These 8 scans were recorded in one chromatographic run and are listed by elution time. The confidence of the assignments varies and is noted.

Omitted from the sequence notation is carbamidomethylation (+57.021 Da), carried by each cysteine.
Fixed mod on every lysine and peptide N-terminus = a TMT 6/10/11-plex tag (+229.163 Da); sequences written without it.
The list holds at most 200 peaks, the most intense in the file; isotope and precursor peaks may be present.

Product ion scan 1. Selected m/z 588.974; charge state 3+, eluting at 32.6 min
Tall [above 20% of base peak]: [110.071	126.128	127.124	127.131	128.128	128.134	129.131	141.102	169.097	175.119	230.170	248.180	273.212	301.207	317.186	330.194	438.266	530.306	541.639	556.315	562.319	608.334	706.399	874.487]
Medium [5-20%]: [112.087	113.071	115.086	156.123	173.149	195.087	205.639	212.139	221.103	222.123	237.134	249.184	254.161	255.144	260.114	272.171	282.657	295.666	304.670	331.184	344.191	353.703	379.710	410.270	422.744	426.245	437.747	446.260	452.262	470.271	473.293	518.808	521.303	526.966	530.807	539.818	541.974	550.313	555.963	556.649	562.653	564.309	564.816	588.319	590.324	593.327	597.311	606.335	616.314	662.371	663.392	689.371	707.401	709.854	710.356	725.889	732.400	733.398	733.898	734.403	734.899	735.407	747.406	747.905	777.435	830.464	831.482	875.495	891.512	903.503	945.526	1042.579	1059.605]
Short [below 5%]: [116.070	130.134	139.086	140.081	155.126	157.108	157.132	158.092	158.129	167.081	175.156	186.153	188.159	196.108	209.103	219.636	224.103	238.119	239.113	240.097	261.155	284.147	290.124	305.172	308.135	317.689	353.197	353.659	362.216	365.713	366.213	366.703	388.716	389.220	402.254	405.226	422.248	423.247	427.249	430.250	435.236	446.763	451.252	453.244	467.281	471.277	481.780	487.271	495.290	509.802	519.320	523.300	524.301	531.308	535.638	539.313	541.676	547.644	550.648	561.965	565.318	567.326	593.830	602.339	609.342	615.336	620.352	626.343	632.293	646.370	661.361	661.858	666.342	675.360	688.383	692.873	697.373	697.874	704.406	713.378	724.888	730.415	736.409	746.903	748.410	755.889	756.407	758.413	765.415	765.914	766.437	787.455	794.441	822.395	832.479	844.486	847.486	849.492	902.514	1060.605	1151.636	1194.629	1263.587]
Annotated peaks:
| m/z | ion |
|---|---|
| 110.071 | imm. H |
| 112.087 | imm. R-NH3 |
| 126.128 | tag reporter |
| 127.124 | tag reporter |
| 127.131 | tag reporter |
| 128.128 | tag reporter |
| 128.134 | tag reporter |
| 129.131 | tag reporter |
| 130.134 | tag reporter |
| 157.108 | y1-H2O |
| 158.092 | y1-NH3 |
| 175.119 | y1 |
| 219.636 | b2(2+) |
| 230.170 | cleaved tag |
| 254.161 | y2-H2O |
| 255.144 | y2-NH3 |
| 261.155 | b3-H2O(2+) |
| 272.171 | y2 |
| 273.212 | a1 |
| 301.207 | b1 |
| 304.670 | b4-H3PO4(2+) |
| 305.172 | b4-H3PO4(2+) iso1 |
| 353.197 | b5-H3PO4(2+) |
| 353.659 | b4(2+) |
| 353.703 | y6-NH3(2+) |
| 362.216 | y6(2+) |
| 388.716 | b6-H3PO4(2+) |
| 389.220 | y7-NH3(2+) |
| 410.270 | a2 |
| 422.248 | internal-PAPR |
| 437.747 | y8-NH3(2+) |
| 438.266 | b2 |
| 446.260 | y8(2+) |
| 446.763 | y8(2+) iso1 |
| 452.262 | y4-H2O |
| 453.244 | y4-NH3 |
| 470.271 | y4 |
| 471.277 | y4 iso1 |
| 481.780 | y9(2+) |
| 521.303 | b3-H2O |
| 530.306 | y10(2+) |
| 530.807 | y10(2+) iso1 |
| 531.308 | y10(2+) iso2 |
| 539.313 | b3 |
| 556.315 | prec-H3PO4(3+) |
| 556.649 | prec-H3PO4(3+) iso1 |
| 608.334 | b4-H3PO4 |
| 609.342 | b4-H3PO4 iso1 |
| 615.336 | y12-H3PO4(2+) |
| 620.352 | internal-PAPRPT |
| 706.399 | y6-NH3 |
| 707.401 | y6-NH3 iso1 |
| 777.435 | y7-NH3 |
| 874.487 | y8-NH3 |
| 875.495 | y8-NH3 iso1 |
| 891.512 | y8 |
| 945.526 | y9-NH3 |
| 1042.579 | y10-NH3 |
| 1059.605 | y10 |
| 1060.605 | y10 iso1 |
Leading candidate: AHTS[Phospho]PAPAPRPTPR
Certainty: 70%
Other candidates: AHT[Phospho]SPAPAPRPTPR, 30%
These differ only in where the modification sits.
Protein: Arf-GAP with Rho-GAP domain, ANK repeat and PH domain-containing protein 1 (ARAP1, Q96P48)

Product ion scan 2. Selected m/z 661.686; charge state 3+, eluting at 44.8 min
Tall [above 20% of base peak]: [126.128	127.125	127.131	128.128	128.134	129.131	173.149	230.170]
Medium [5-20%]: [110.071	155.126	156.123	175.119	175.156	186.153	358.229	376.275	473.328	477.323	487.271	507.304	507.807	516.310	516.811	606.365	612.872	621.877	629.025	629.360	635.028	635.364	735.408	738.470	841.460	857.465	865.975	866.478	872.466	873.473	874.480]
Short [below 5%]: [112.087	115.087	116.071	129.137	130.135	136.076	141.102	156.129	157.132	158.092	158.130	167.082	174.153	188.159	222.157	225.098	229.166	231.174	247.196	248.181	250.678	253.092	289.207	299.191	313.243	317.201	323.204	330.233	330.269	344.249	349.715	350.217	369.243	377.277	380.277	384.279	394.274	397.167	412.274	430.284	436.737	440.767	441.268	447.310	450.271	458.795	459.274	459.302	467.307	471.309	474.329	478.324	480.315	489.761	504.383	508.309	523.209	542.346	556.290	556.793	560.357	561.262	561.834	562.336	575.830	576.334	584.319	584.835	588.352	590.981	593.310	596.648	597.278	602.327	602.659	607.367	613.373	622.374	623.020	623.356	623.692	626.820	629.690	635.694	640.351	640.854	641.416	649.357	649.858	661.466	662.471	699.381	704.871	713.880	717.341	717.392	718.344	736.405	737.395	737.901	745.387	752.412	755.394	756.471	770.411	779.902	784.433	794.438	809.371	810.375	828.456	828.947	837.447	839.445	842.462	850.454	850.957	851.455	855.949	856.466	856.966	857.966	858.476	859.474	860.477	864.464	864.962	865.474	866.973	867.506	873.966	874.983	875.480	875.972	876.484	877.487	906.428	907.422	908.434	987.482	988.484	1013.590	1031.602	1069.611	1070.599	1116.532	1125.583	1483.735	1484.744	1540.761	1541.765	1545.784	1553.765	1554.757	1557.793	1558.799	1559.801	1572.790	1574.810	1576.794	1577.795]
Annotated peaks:
| m/z | ion |
|---|---|
| 110.071 | imm. H |
| 126.128 | tag reporter |
| 127.125 | tag reporter |
| 127.131 | tag reporter |
| 128.128 | tag reporter |
| 128.134 | tag reporter |
| 129.131 | tag reporter |
| 129.137 | tag reporter |
| 130.135 | tag reporter |
| 230.170 | cleaved tag |
| 231.174 | cleaved tag iso1 |
| 376.275 | y1 |
| 377.277 | y1 iso1 |
| 397.167 | b1 |
| 412.274 | b2-H3PO4 |
| 436.737 | y5(2+) |
| 477.323 | y2 |
| 478.324 | y2 iso1 |
| 507.304 | b5-H3PO4(2+) |
| 507.807 | b5-H3PO4(2+) iso1 |
| 508.309 | b5-H3PO4(2+) iso2 |
| 556.290 | b5(2+) |
| 556.793 | b5(2+) iso1 |
| 575.830 | b6-H3PO4(2+) |
| 576.334 | b6-H3PO4(2+) iso1 |
| 588.352 | y3-H2O |
| 606.365 | y3 |
| 607.367 | y3 iso1 |
| 629.025 | prec-H3PO4(3+) |
| 629.360 | prec-H3PO4(3+) iso1 |
| 629.690 | prec-H3PO4(3+) iso2 |
| 640.351 | b7-H3PO4(2+) |
| 640.854 | b7-H3PO4(2+) iso1 |
| 704.871 | b8-H3PO4(2+) |
| 717.392 | y4-H2O |
| 735.408 | y4 |
| 736.405 | y4 iso1 |
| 737.395 | y8(2+) |
| 737.901 | y8(2+) iso1 |
| 755.394 | b9-H3PO4(2+) |
| 867.506 | b3 |
| 872.466 | y5 |
| 873.473 | y5 iso1 |
| 874.480 | y5 iso2 |
| 875.480 | y5 iso3 |
| 1116.532 | y7 |
Leading candidate: S[Phospho]LKEDHEETK
Certainty: 99%
Other candidates: none close
Explained intensity: 63%
Bonds covered: 8 of 9
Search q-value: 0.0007
Protein: Sodium-dependent phosphate transporter 1 (SLC20A1, Q8WUM9)
Termini: one end was not made by the enzyme

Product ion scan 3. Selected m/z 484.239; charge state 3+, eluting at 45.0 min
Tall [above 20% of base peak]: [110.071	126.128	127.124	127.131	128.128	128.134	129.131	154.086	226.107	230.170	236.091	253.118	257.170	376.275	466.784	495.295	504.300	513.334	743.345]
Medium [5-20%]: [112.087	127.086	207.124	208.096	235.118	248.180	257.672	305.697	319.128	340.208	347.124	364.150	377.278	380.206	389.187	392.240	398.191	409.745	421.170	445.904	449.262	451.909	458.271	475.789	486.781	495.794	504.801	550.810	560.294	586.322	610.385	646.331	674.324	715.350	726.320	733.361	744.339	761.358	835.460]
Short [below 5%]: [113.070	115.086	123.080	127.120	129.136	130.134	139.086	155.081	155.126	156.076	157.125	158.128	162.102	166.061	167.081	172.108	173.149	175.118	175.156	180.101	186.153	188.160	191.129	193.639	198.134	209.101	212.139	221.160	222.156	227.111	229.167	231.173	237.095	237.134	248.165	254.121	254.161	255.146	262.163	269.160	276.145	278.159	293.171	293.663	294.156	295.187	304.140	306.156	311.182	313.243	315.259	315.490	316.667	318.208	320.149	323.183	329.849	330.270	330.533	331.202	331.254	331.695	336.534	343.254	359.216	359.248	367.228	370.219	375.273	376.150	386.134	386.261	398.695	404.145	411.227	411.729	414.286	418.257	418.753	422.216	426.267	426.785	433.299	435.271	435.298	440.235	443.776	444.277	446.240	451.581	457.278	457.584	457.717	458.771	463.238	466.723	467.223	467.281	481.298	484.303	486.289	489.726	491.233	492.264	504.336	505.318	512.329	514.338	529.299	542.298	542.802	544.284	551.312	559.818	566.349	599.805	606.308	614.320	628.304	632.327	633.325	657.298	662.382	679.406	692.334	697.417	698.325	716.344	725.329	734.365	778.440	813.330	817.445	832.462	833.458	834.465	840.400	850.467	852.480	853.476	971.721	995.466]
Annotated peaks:
| m/z | ion |
|---|---|
| 126.128 | tag reporter |
| 127.120 | tag reporter |
| 127.124 | tag reporter |
| 127.131 | tag reporter |
| 128.128 | tag reporter |
| 128.134 | tag reporter |
| 129.131 | tag reporter |
| 129.136 | tag reporter |
| 130.134 | tag reporter |
| 230.170 | cleaved tag |
| 231.173 | cleaved tag iso1 |
| 305.697 | y3(2+) |
| 340.208 | y4-H3PO4(2+) |
| 359.248 | y1-NH3 |
| 376.275 | y1 |
| 377.278 | y1 iso1 |
| 389.187 | y4(2+) |
| 451.581 | prec-H3PO4(3+) |
| 489.726 | y6(2+) |
| 610.385 | y3 |
| 646.331 | a4 |
| 657.298 | b4-NH3 |
| 674.324 | b4 |
| 679.406 | y4-H3PO4 |
| 743.345 | b5-H3PO4 |
Leading candidate: DQNSS[Phospho]FSK
Certainty: 60%
Other candidates: DQNSSFS[Phospho]K, 15%; DQNS[Phospho]SFSK, 5%
These differ only in where the modification sits.
Protein: BCLAF1 and THRAP3 family member 3 (BCLAF3, A2AJT9)

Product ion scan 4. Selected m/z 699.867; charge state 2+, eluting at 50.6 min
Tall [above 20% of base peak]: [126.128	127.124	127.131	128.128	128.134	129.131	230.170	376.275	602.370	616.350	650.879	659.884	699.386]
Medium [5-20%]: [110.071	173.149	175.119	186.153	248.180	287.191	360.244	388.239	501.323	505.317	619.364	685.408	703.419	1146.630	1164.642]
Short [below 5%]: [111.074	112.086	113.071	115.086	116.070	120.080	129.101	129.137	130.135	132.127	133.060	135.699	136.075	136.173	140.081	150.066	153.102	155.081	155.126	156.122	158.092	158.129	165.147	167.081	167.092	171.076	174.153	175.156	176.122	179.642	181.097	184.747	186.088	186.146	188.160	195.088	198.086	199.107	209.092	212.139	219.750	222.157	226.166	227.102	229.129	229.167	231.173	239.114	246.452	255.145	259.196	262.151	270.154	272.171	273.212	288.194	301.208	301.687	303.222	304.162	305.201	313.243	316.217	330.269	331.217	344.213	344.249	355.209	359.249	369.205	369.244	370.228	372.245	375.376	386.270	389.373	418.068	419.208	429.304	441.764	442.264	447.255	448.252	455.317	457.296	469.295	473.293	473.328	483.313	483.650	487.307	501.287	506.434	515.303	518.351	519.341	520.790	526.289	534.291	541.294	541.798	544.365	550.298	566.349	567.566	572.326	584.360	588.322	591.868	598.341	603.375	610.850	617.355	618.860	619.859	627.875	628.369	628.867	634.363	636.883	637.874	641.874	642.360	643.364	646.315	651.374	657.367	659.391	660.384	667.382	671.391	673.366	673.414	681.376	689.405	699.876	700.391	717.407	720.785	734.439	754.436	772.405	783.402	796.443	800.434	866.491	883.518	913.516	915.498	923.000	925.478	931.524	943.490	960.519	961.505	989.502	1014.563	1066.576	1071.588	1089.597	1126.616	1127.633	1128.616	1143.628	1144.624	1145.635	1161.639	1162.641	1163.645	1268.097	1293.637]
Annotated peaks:
| m/z | ion |
|---|---|
| 126.128 | tag reporter |
| 127.124 | tag reporter |
| 127.131 | tag reporter |
| 128.128 | tag reporter |
| 128.134 | tag reporter |
| 129.131 | tag reporter |
| 129.137 | tag reporter |
| 130.135 | tag reporter |
| 230.170 | cleaved tag |
| 231.173 | cleaved tag iso1 |
| 259.196 | a1 |
| 287.191 | b1 |
| 288.194 | b1 iso1 |
| 359.249 | y1-NH3 |
| 360.244 | a2 |
| 370.228 | b2-H2O |
| 376.275 | y1 |
| 388.239 | b2 |
| 473.328 | a3 |
| 483.313 | b3-H2O |
| 487.307 | y2-H2O |
| 501.323 | b3 |
| 505.317 | y2 |
| 584.360 | y3-H2O |
| 598.341 | b4-H2O |
| 602.370 | y3 |
| 603.375 | y3 iso1 |
| 616.350 | b4 |
| 617.355 | b4 iso1 |
| 650.879 | prec-H3PO4(2+) |
| 685.408 | y4-H3PO4 |
| 796.443 | b6-H3PO4 |
| 800.434 | y5-H3PO4 |
| 913.516 | y6-H3PO4 |
| 925.478 | b7-H3PO4 |
| 1014.563 | y7-H3PO4 |
Leading candidate: GTLDT[Phospho]PEK
Certainty: 99%
Other candidates: none close
Explained intensity: 69%
Bonds covered: 7 of 7
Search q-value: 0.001
Protein: MKI67 FHA domain-interacting nucleolar phosphoprotein (NIFK, Q9BYG3)
Termini: one end was not made by the enzyme

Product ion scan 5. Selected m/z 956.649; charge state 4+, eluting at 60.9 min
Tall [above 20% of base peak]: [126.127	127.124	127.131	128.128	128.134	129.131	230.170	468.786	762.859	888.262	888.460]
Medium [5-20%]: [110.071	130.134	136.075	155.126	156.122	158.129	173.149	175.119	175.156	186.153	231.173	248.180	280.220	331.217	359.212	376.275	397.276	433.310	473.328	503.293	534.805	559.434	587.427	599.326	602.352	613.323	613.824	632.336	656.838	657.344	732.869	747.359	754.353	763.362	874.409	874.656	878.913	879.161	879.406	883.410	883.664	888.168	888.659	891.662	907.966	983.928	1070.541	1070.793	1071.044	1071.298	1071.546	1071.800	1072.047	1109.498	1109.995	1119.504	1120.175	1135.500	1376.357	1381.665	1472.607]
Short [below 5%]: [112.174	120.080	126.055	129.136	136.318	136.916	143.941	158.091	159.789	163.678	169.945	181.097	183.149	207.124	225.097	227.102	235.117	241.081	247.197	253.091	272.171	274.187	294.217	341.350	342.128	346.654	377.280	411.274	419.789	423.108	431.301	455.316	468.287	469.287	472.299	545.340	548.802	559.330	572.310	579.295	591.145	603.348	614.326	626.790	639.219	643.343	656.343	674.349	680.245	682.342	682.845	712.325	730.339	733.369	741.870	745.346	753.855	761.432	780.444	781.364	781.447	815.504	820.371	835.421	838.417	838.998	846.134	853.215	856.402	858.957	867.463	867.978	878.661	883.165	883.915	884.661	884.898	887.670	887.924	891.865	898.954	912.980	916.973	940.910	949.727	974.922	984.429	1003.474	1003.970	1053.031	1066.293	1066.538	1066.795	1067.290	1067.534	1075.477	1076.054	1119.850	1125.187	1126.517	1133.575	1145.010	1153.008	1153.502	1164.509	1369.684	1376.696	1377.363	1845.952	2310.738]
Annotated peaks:
| m/z | ion |
|---|---|
| 110.071 | imm. H |
| 120.080 | imm. F |
| 126.127 | tag reporter |
| 127.124 | tag reporter |
| 127.131 | tag reporter |
| 128.128 | tag reporter |
| 128.134 | tag reporter |
| 129.131 | tag reporter |
| 129.136 | tag reporter |
| 130.134 | tag reporter |
| 136.075 | imm. Y |
| 158.091 | y1-NH3 |
| 175.119 | y1 |
| 230.170 | cleaved tag |
| 231.173 | cleaved tag iso1 |
| 294.217 | b1(2+) |
| 411.274 | b3(2+) |
| 468.786 | b4(2+) |
| 469.287 | b4(2+) iso1 |
| 503.293 | y4 |
| 548.802 | b5(2+) |
| 559.434 | a1 |
| 587.427 | b1 |
| 613.323 | b6(2+) |
| 613.824 | b6(2+) iso1 |
| 614.326 | b6(2+) iso2 |
| 632.336 | y5 |
| 639.219 | internal-PHDCE |
| 656.838 | b7(2+) |
| 657.344 | b7(2+) iso1 |
| 730.339 | y6-NH3 |
| 747.359 | y6 |
| 753.855 | y12-H2O(2+) |
| 754.353 | y12-NH3(2+) |
| 762.859 | y12(2+) |
| 763.362 | y12(2+) iso1 |
| 820.371 | y13(2+) |
| 884.898 | y14(2+) |
| 940.910 | y15-NH3(2+) |
| 983.928 | y16-H3PO4(2+) |
| 984.429 | y16-H3PO4(2+) iso1 |
Leading candidate: KPHDCESS[Phospho]T[Phospho]VS[Phospho]EEDYFSSHRDELQSR
Certainty: 50%
Other candidates: KPHDCES[Phospho]S[Phospho]TVS[Phospho]EEDYFSSHRDELQSR, 15%; KPHDCES[Phospho]ST[Phospho]VS[Phospho]EEDYFSSHRDELQSR, 10%
These differ only in where the modification sits.

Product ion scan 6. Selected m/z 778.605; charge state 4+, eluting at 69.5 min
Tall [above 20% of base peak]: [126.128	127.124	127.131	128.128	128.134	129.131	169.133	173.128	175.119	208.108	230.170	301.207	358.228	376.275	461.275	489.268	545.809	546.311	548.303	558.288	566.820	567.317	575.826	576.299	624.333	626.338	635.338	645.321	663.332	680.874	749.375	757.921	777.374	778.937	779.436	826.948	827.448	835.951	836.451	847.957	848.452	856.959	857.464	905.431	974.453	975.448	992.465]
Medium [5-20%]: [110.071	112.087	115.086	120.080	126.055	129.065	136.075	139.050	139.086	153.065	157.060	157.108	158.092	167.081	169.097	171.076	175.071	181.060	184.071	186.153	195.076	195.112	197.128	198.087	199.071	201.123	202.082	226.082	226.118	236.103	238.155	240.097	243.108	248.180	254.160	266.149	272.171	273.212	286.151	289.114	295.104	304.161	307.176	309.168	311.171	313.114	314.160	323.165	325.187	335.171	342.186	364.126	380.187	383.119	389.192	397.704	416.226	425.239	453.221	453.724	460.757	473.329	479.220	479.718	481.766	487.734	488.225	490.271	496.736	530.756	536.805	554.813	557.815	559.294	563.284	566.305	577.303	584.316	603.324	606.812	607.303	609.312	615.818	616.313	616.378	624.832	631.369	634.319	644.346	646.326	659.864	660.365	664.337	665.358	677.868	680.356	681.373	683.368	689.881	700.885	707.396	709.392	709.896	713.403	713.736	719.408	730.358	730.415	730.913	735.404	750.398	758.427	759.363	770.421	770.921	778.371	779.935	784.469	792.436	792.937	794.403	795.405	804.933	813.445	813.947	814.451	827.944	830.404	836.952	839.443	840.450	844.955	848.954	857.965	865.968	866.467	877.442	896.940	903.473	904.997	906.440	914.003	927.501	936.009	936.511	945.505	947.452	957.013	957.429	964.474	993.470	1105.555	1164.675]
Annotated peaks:
| m/z | ion |
|---|---|
| 112.087 | imm. R-NH3 |
| 126.128 | tag reporter |
| 127.124 | tag reporter |
| 127.131 | tag reporter |
| 128.128 | tag reporter |
| 128.134 | tag reporter |
| 129.131 | tag reporter |
| 157.108 | y1-H2O |
| 158.092 | y1-NH3 |
| 175.119 | y1 |
| 230.170 | cleaved tag |
| 273.212 | a1 |
| 286.151 | y2-H2O |
| 289.114 | internal-SSN |
| 301.207 | b1 |
| 304.161 | y2 |
| 358.228 | b2 |
| 364.126 | internal-S[Phospho]PV |
| 425.239 | internal-PVLD |
| 461.275 | a3 |
| 489.268 | b3 |
| 490.271 | b3 iso1 |
| 530.756 | y8-H3PO4(2+) |
| 548.303 | a4 |
| 558.288 | b4-H2O |
| 559.294 | b4-H2O iso1 |
| 576.299 | b4 |
| 577.303 | b4 iso1 |
| 626.338 | y5-H3PO4 |
| 635.338 | a5 |
| 645.321 | b5-H2O |
| 646.326 | b5-H2O iso1 |
| 663.332 | b5 |
| 664.337 | b5 iso1 |
| 759.363 | b6-H2O |
| 877.442 | a7 |
| 905.431 | b7 |
| 906.440 | b7 iso1 |
| 964.474 | a8 |
| 974.453 | b8-H2O |
| 975.448 | b8-H2O iso1 |
| 992.465 | b8 |
| 993.470 | b8 iso1 |
| 1105.555 | b9 |
Leading candidate: AGMSSNQSISS[Phospho]PVLDAVPRT[Phospho]PS[Phospho]RER
Certainty: 35%
Other candidates: AGMSSNQSIS[Phospho]S[Phospho]PVLDAVPRT[Phospho]PSRER, 30%; AGMSSNQSIS[Phospho]SPVLDAVPRT[Phospho]PS[Phospho]RER, 15%; AGMSSNQSIS[Phospho]S[Phospho]PVLDAVPRTPS[Phospho]RER, 10%
These differ only in where the modification sits.
Protein: Serine/arginine repetitive matrix protein 2 (SRRM2, Q9UQ35)

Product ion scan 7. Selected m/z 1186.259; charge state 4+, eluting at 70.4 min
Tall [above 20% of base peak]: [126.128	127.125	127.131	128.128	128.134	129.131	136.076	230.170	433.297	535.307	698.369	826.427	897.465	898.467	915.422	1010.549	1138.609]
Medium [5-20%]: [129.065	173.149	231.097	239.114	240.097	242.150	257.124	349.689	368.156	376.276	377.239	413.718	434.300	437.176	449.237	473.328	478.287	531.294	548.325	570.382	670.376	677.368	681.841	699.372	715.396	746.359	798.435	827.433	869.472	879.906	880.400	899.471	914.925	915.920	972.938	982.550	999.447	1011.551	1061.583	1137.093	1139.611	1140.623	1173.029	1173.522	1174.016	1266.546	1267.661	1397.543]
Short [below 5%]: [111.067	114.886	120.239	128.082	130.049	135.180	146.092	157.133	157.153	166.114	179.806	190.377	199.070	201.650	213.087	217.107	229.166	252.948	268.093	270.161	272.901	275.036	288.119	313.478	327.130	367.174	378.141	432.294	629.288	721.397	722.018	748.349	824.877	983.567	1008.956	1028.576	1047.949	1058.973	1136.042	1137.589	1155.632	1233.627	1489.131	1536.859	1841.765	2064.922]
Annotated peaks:
| m/z | ion |
|---|---|
| 126.128 | tag reporter |
| 127.125 | tag reporter |
| 127.131 | tag reporter |
| 128.128 | tag reporter |
| 128.134 | tag reporter |
| 129.131 | tag reporter |
| 136.076 | imm. Y |
| 213.087 | internal-ET-H2O |
| 230.170 | cleaved tag |
| 231.097 | internal-ET |
| 242.150 | internal-IQ |
| 257.124 | internal-QQ |
| 288.119 | internal-TEG |
| 376.276 | y1 |
| 377.239 | b1 |
| 433.297 | y2 |
| 434.300 | y2 iso1 |
| 478.287 | b2 |
| 531.294 | y7(2+) |
| 535.307 | b3 |
| 548.325 | y3 |
| 670.376 | a4 |
| 677.368 | y4 |
| 681.841 | y10(2+) |
| 698.369 | b4 |
| 699.372 | b4 iso1 |
| 746.359 | y11(2+) |
| 798.435 | a5 |
| 826.427 | b5 |
| 827.433 | b5 iso1 |
| 869.472 | a6 |
| 897.465 | b6 |
| 898.467 | b6 iso1 |
| 899.471 | b6 iso2 |
| 982.550 | a7 |
| 1010.549 | b7 |
| 1011.551 | b7 iso1 |
| 1061.583 | y7 |
| 1138.609 | b8 |
| 1139.611 | b8 iso1 |
| 1140.623 | b8 iso2 |
| 1233.627 | y9 |
Leading candidate: FTGYQAIQQQS[Phospho]SSETEGEGGNTADAS[Phospho]SEEEGDRVEEDGK selected as M+1
Certainty: 5%
Other candidates: FTGYQAIQQQS[Phospho]SS[Phospho]ETEGEGGNTADASSEEEGDRVEEDGK selected as M+1, 5%; FTGYQAIQQQS[Phospho]SSETEGEGGNTADASS[Phospho]EEEGDRVEEDGK selected as M+1, 5%; FTGYQAIQQQSS[Phospho]SETEGEGGNTADAS[Phospho]SEEEGDRVEEDGK selected as M+1, 5%
These differ only in where the modification sits.

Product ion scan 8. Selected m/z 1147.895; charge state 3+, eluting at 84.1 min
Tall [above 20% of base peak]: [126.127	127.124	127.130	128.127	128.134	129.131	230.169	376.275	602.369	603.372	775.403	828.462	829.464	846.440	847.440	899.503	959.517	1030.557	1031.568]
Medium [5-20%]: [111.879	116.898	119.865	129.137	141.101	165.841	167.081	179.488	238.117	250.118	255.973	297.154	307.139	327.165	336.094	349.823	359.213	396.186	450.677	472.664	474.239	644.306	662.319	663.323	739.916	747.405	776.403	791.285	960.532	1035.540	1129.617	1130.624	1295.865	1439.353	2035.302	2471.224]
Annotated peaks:
| m/z | ion |
|---|---|
| 126.127 | tag reporter |
| 127.124 | tag reporter |
| 127.130 | tag reporter |
| 128.127 | tag reporter |
| 128.134 | tag reporter |
| 129.131 | tag reporter |
| 129.137 | tag reporter |
| 230.169 | cleaved tag |
| 327.165 | internal-PSAA |
| 336.094 | internal-PAS[Phospho] |
| 359.213 | b1 |
| 376.275 | y1 |
| 474.239 | b2 |
| 602.369 | y3 |
| 603.372 | y3 iso1 |
| 644.306 | b4-H2O |
| 662.319 | b4 |
| 663.323 | b4 iso1 |
| 747.405 | a5 |
| 775.403 | b5 |
| 776.403 | b5 iso1 |
| 828.462 | y5 |
| 829.464 | y5 iso1 |
| 846.440 | b6 |
| 847.440 | b6 iso1 |
| 899.503 | y6 |
| 959.517 | b7 |
| 1030.557 | b8 |
| 1031.568 | b8 iso1 |
| 1129.617 | b9 |
| 1130.624 | b9 iso1 |
Leading candidate: EDSTLALAVGSES[Phospho]PLATPAS[Phospho]PSAAPEPEK selected as M+1
Certainty: 20%
Other candidates: EDSTLALAVGSES[Phospho]PLAT[Phospho]PASPSAAPEPEK selected as M+1, 15%; EDSTLALAVGSESPLAT[Phospho]PAS[Phospho]PSAAPEPEK selected as M+1, 10%; EDSTLALAVGS[Phospho]ESPLATPAS[Phospho]PSAAPEPEK selected as M+1, 10%
These differ only in where the modification sits.

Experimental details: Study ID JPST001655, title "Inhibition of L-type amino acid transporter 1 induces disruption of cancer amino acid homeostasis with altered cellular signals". Organism of origin: Homo sapiens. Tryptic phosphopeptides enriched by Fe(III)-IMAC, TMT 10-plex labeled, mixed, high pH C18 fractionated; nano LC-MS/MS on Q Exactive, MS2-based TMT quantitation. The sample: material: biliary tract cancer cells; strain: KKU-100; time: 15 min; extract: Fe(III)-IMAC phosphopeptide enrichment. Proteins were cut into peptides with trypsin. Spectra from Q Exactive.